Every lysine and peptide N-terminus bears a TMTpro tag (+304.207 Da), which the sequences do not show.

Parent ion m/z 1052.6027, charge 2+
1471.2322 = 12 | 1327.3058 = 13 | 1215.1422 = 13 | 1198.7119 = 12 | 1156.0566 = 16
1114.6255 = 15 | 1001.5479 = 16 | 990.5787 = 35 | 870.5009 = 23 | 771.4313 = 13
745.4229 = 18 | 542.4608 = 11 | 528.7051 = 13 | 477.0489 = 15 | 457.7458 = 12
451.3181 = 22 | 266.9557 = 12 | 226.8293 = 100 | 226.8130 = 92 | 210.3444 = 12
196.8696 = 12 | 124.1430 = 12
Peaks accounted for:
y1 451.3181
y6 990.5787
b4 771.4313
b5 870.5009
b6 1001.5479
b7 1114.6255
ID: HTVEVMIPEAEIK
Confidence in the match: good
Alternative assignments: none in contention
Mods: only the fixed ones; Calculated mass: 2103.1895 Da; Backbone bonds with an ion: 5 of 12; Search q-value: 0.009; Order not fixed by the main ion series: H1-E4, P8-I12

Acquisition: Digestion of the proteins employed trypsin. Instrument for these spectra: Orbitrap Fusion Lumos.